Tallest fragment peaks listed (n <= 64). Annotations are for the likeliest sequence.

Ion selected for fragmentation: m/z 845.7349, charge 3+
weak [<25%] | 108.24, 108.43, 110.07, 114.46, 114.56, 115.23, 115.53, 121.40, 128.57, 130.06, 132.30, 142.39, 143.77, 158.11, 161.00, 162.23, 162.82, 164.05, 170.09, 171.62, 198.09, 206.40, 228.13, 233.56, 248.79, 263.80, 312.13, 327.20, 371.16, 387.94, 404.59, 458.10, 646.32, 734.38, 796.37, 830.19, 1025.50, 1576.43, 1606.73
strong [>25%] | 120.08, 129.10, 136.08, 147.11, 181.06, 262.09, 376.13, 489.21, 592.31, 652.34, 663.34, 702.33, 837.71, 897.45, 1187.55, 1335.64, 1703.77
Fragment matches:
136.08: imm. Y
262.09: b2
129.10: y1-H2O
897.45: y8
663.34: y6
489.21: b4
592.31: y5
120.08: imm. F
376.13: b3
147.11: y1
1335.64: y11
702.33: b6
646.32: y6-NH3
228.13: NL internal
1025.50: y9
312.13: b3-CH4SO
734.38: y7
198.09: b2-CH4SO
371.16: PGTD internal
796.37: y14-NH3++
327.20: LNV internal
Possible peptides: {"NM[+15.9949]NLNVKPGTDFYQYAAGGW[+31.9898]LK": "very likely, 85%"}
Elemental formula: C114H167N29O35S
Calculated mass: 2534.1900 Da
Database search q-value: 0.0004
Order taken from the database: N1-M2, N5-V6, K7-D11, F12-Y13, G18-L21

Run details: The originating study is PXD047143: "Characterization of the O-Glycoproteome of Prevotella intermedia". Origin (species): Prevotella intermedia ATCC 25611 = DSM 20706. Sample conditions: strain: ATCC 25611. Peptides were produced with trypsin as the protease. Spectra were acquired on Orbitrap Fusion Lumos.